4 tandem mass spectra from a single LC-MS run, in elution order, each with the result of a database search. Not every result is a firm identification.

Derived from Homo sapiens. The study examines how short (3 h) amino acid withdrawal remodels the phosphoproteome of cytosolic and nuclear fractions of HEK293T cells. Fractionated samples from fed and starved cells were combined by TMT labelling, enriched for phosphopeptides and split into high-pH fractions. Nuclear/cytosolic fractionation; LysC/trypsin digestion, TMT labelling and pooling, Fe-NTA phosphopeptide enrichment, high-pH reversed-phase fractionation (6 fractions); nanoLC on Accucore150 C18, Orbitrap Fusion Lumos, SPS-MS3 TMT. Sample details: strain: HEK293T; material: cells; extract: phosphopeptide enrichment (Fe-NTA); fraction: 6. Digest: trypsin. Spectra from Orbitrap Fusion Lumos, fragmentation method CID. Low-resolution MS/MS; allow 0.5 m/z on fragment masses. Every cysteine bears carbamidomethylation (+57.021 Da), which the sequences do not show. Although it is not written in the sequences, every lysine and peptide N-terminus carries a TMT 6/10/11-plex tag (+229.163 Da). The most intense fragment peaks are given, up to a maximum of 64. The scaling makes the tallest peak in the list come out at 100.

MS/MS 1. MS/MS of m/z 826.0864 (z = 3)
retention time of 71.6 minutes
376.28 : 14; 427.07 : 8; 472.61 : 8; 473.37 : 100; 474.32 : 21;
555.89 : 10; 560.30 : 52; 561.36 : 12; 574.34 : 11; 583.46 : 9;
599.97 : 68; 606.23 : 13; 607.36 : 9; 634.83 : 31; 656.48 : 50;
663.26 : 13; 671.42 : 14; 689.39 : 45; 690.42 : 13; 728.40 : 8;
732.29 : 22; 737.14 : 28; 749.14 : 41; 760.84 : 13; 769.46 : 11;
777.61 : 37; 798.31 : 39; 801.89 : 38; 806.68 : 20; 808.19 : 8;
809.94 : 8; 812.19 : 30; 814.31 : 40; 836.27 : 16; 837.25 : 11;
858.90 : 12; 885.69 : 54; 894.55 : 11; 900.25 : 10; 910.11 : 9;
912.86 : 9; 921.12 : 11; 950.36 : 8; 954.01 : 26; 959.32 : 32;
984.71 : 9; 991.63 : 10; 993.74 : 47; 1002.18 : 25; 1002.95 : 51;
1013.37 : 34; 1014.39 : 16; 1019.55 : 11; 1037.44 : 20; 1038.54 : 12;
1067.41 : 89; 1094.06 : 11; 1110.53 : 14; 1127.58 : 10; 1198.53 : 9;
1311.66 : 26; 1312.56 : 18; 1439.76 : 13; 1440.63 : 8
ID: TYS(+79.97)APAINAIQGGSFESPK
Confidence in the match: 45%
Close rivals: TY(+79.97)SAPAINAIQGGSFESPK (prob. 35%); T(+79.97)YSAPAINAIQGGSFESPK (prob. 15%)
Taxon: Homo sapiens
Explained peaks (best match):
376.28 : 14 [y1+]; 427.07 : 8 [n/a]; 472.61 : 8 [n/a]; 473.37 : 100 [y2+]; 474.32 : 21 [y2+ 13C];
555.89 : 10 [n/a]; 560.30 : 52 [y3+]; 561.36 : 12 [y3+ 13C]; 574.34 : 11 [y9-H2O++]; 583.46 : 9 [y9++];
599.97 : 68 [b9++]; 606.23 : 13 [n/a]; 607.36 : 9 [n/a]; 634.83 : 31 [n/a]; 656.48 : 50 [b10++];
663.26 : 13 [n/a]; 671.42 : 14 [y4-H2O+ or b11-H3PO4++]; 689.39 : 45 [y4+]; 690.42 : 13 [y4+ 13C]; 728.40 : 8 [b13-H3PO4++];
732.29 : 22 [b4+]; 737.14 : 28 [n/a]; 749.14 : 41 [b12++]; 760.84 : 13 [n/a]; 769.46 : 11 [n/a];
777.61 : 37 [b13++]; 798.31 : 39 [n/a]; 801.89 : 38 [n/a]; 806.68 : 20 [n/a]; 808.19 : 8 [n/a];
809.94 : 8 [n/a]; 812.19 : 30 [n/a]; 814.31 : 40 [n/a]; 836.27 : 16 [n/a]; 837.25 : 11 [n/a];
858.90 : 12 [n/a]; 885.69 : 54 [b15-H2O++]; 894.55 : 11 [b15++]; 900.25 : 10 [b6+ or y16-NH3++]; 910.11 : 9 [b16-H3PO4++];
912.86 : 9 [n/a]; 921.12 : 11 [n/a]; 950.36 : 8 [n/a]; 954.01 : 26 [n/a]; 959.32 : 32 [b16++];
984.71 : 9 [n/a]; 991.63 : 10 [n/a]; 993.74 : 47 [b17-H2O++]; 1002.18 : 25 [b18-H3PO4++]; 1002.95 : 51 [b17++];
1013.37 : 34 [b7+]; 1014.39 : 16 [b7+ 13C]; 1019.55 : 11 [y8-H2O+]; 1037.44 : 20 [y8+]; 1038.54 : 12 [y8+ 13C];
1067.41 : 89 [n/a]; 1094.06 : 11 [n/a]; 1110.53 : 14 [b8-NH3+]; 1127.58 : 10 [b8+]; 1198.53 : 9 [b9+];
1311.66 : 26 [b10+]; 1312.56 : 18 [b10+ 13C]; 1439.76 : 13 [b11+]; 1440.63 : 8 [b11+ 13C]

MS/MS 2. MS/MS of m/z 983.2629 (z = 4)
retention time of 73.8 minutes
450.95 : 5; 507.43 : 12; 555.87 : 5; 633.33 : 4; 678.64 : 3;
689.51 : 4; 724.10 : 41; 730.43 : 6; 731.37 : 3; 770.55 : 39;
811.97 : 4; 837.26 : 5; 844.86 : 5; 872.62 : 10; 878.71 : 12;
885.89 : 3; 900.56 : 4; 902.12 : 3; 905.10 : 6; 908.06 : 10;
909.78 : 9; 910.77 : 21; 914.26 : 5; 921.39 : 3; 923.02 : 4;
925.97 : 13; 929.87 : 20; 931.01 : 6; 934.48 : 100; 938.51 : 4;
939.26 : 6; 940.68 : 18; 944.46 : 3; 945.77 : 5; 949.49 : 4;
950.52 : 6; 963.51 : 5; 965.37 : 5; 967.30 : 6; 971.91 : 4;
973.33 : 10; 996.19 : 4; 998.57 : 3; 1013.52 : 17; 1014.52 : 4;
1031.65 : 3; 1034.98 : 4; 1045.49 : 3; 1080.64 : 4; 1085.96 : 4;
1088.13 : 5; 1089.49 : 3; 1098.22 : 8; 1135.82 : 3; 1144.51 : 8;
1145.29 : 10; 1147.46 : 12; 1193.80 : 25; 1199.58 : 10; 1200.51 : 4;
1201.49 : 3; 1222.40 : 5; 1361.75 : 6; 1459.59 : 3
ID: SKPELPPGLS(+79.97)PEATAPVT(+79.97)PSRPEGGEPGLSK
Confidence in the match: 95%
Close rivals: nothing close
Taxon: Homo sapiens
Explained peaks:
450.95 : 5 [n/a]; 507.43 : 12 [b5++]; 555.87 : 5 [n/a]; 633.33 : 4 [y4+]; 678.64 : 3 [n/a];
689.51 : 4 [n/a]; 724.10 : 41 [b10-H3PO4++]; 730.43 : 6 [y5+]; 731.37 : 3 [y5+ 13C]; 770.55 : 39 [y13++];
811.97 : 4 [y14-H3PO4++]; 837.26 : 5 [n/a]; 844.86 : 5 [n/a]; 872.62 : 10 [b13-H3PO4++]; 878.71 : 12 [b21-H3PO4+++];
885.89 : 3 [b12++]; 900.56 : 4 [b4+]; 902.12 : 3 [n/a]; 905.10 : 6 [n/a]; 908.06 : 10 [n/a];
909.78 : 9 [n/a]; 910.77 : 21 [y15++ or b22-H3PO4+++]; 914.26 : 5 [n/a]; 921.39 : 3 [n/a]; 923.02 : 4 [b14-H3PO4++];
925.97 : 13 [n/a]; 929.87 : 20 [n/a]; 931.01 : 6 [n/a]; 934.48 : 100 [n/a]; 938.51 : 4 [n/a];
939.26 : 6 [n/a]; 940.68 : 18 [y26-H3PO4+++ or y25+++]; 944.46 : 3 [n/a]; 945.77 : 5 [n/a]; 949.49 : 4 [n/a];
950.52 : 6 [n/a]; 963.51 : 5 [n/a]; 965.37 : 5 [n/a]; 967.30 : 6 [n/a]; 971.91 : 4 [n/a];
973.33 : 10 [y8+ or y26+++]; 996.19 : 4 [y18-H3PO4++]; 998.57 : 3 [n/a]; 1013.52 : 17 [b5+]; 1014.52 : 4 [b5+ 13C];
1031.65 : 3 [y19-H3PO4++]; 1034.98 : 4 [n/a]; 1045.49 : 3 [n/a]; 1080.64 : 4 [n/a]; 1085.96 : 4 [n/a];
1088.13 : 5 [n/a]; 1089.49 : 3 [n/a]; 1098.22 : 8 [n/a]; 1135.82 : 3 [n/a]; 1144.51 : 8 [y21-H3PO4++];
1145.29 : 10 [y20++]; 1147.46 : 12 [b18-H3PO4++]; 1193.80 : 25 [y21++]; 1199.58 : 10 [y10+]; 1200.51 : 4 [y10+ 13C];
1201.49 : 3 [n/a]; 1222.40 : 5 [n/a]; 1361.75 : 6 [y25-H3PO4++]; 1459.59 : 3 [n/a]

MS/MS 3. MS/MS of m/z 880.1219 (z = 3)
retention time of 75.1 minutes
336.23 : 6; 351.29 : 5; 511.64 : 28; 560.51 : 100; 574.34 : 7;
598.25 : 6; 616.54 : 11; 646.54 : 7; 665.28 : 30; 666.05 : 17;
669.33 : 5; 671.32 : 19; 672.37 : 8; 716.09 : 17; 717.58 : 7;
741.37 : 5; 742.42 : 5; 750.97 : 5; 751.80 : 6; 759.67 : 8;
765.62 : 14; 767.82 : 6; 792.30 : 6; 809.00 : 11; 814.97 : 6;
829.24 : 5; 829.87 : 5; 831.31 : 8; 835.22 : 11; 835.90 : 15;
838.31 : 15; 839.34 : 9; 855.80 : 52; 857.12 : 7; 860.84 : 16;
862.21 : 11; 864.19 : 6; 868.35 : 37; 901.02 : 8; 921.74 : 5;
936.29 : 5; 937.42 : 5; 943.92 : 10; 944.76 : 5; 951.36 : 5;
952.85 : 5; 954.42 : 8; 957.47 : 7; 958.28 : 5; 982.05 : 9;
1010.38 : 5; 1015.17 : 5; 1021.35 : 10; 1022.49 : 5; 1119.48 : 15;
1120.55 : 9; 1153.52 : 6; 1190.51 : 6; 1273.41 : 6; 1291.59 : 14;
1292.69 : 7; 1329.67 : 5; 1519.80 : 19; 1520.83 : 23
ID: TAPVAST(+79.97)PSSTPIPALS(+79.97)PPTK
Confidence in the match: 40%
Close rivals: TAPVAS(+79.97)TPSSTPIPALS(+79.97)PPTK (prob. 30%); TAPVASTPS(+79.97)STPIPALS(+79.97)PPTK (prob. 15%); TAPVASTPSS(+79.97)TPIPALS(+79.97)PPTK (prob. 5%)
Taxon: Homo sapiens
Explained peaks (best match):
336.23 : 6 [y4++]; 351.29 : 5 [n/a]; 511.64 : 28 [y7++ or y8-H3PO4++]; 560.51 : 100 [y8++]; 574.34 : 7 [y3+];
598.25 : 6 [b4+]; 616.54 : 11 [y10-H3PO4++]; 646.54 : 7 [n/a]; 665.28 : 30 [y10++]; 666.05 : 17 [n/a];
669.33 : 5 [b5+]; 671.32 : 19 [y4+]; 672.37 : 8 [y4+ 13C]; 716.09 : 17 [y11++]; 717.58 : 7 [n/a];
741.37 : 5 [n/a]; 742.42 : 5 [n/a]; 750.97 : 5 [n/a]; 751.80 : 6 [n/a]; 759.67 : 8 [n/a];
765.62 : 14 [n/a]; 767.82 : 6 [n/a]; 792.30 : 6 [n/a]; 809.00 : 11 [b14++]; 814.97 : 6 [n/a];
829.24 : 5 [n/a]; 829.87 : 5 [n/a]; 831.31 : 8 [n/a]; 835.22 : 11 [n/a]; 835.90 : 15 [n/a];
838.31 : 15 [y5+]; 839.34 : 9 [n/a]; 855.80 : 52 [n/a]; 857.12 : 7 [n/a]; 860.84 : 16 [n/a];
862.21 : 11 [n/a]; 864.19 : 6 [n/a]; 868.35 : 37 [n/a]; 901.02 : 8 [b16++]; 921.74 : 5 [n/a];
936.29 : 5 [n/a]; 937.42 : 5 [n/a]; 943.92 : 10 [n/a]; 944.76 : 5 [n/a]; 951.36 : 5 [y6+];
952.85 : 5 [n/a]; 954.42 : 8 [n/a]; 957.47 : 7 [n/a]; 958.28 : 5 [n/a]; 982.05 : 9 [n/a];
1010.38 : 5 [n/a]; 1015.17 : 5 [n/a]; 1021.35 : 10 [n/a]; 1022.49 : 5 [n/a]; 1119.48 : 15 [y8+];
1120.55 : 9 [y8+ 13C]; 1153.52 : 6 [n/a]; 1190.51 : 6 [b10-H2O+]; 1273.41 : 6 [n/a]; 1291.59 : 14 [b11-H2O+];
1292.69 : 7 [b11-H2O+ 13C]; 1329.67 : 5 [y10+]; 1519.80 : 19 [b13+]; 1520.83 : 23 [b13+ 13C]

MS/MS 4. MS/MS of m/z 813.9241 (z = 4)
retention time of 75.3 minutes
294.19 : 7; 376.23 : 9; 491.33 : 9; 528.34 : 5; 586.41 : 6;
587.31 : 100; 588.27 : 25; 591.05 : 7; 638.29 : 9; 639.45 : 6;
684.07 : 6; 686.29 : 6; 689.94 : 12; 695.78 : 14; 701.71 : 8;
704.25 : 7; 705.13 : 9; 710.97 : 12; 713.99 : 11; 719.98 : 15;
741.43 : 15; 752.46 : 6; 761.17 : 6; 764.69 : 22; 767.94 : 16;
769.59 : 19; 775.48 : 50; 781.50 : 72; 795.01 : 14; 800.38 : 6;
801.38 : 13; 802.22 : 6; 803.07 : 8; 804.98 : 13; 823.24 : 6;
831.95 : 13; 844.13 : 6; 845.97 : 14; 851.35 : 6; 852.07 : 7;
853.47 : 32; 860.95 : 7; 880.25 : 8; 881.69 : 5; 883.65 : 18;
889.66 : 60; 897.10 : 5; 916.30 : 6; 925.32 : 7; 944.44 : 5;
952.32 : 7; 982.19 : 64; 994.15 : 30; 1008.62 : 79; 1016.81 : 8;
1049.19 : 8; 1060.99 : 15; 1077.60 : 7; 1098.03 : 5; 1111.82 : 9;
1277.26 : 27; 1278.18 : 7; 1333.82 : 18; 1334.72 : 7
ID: EVSSRPST(+79.97)PGLSVVSGISATSEDIPNK
Confidence in the match: 40%
Close rivals: EVSS(+79.97)RPSTPGLSVVSGISATSEDIPNK (prob. 25%); EVS(+79.97)SRPSTPGLSVVSGISATSEDIPNK (prob. 20%); EVSSRPS(+79.97)TPGLSVVSGISATSEDIPNK (prob. 15%)
Taxon: Homo sapiens
Explained peaks (best match):
294.19 : 7 [y3++]; 376.23 : 9 [y1+]; 491.33 : 9 [n/a]; 528.34 : 5 [b8-H3PO4++]; 586.41 : 6 [n/a];
587.31 : 100 [y3+]; 588.27 : 25 [y3+ 13C]; 591.05 : 7 [n/a]; 638.29 : 9 [n/a]; 639.45 : 6 [n/a];
684.07 : 6 [n/a]; 686.29 : 6 [n/a]; 689.94 : 12 [n/a]; 695.78 : 14 [n/a]; 701.71 : 8 [n/a];
704.25 : 7 [n/a]; 705.13 : 9 [n/a]; 710.97 : 12 [b11++]; 713.99 : 11 [n/a]; 719.98 : 15 [n/a];
741.43 : 15 [n/a]; 752.46 : 6 [n/a]; 761.17 : 6 [n/a]; 764.69 : 22 [n/a]; 767.94 : 16 [n/a];
769.59 : 19 [n/a]; 775.48 : 50 [n/a]; 781.50 : 72 [n/a]; 795.01 : 14 [b13-H2O++]; 800.38 : 6 [n/a];
801.38 : 13 [n/a]; 802.22 : 6 [n/a]; 803.07 : 8 [n/a]; 804.98 : 13 [n/a]; 823.24 : 6 [n/a];
831.95 : 13 [n/a]; 844.13 : 6 [n/a]; 845.97 : 14 [n/a]; 851.35 : 6 [n/a]; 852.07 : 7 [n/a];
853.47 : 32 [b14++]; 860.95 : 7 [n/a]; 880.25 : 8 [n/a]; 881.69 : 5 [n/a]; 883.65 : 18 [n/a];
889.66 : 60 [n/a]; 897.10 : 5 [b15++]; 916.30 : 6 [n/a]; 925.32 : 7 [n/a]; 944.44 : 5 [y6+];
952.32 : 7 [n/a]; 982.19 : 64 [b17++]; 994.15 : 30 [n/a]; 1008.62 : 79 [n/a]; 1016.81 : 8 [n/a];
1049.19 : 8 [n/a]; 1060.99 : 15 [b19++]; 1077.60 : 7 [n/a]; 1098.03 : 5 [n/a]; 1111.82 : 9 [b20++];
1277.26 : 27 [b23++]; 1278.18 : 7 [n/a]; 1333.82 : 18 [b24++]; 1334.72 : 7 [n/a]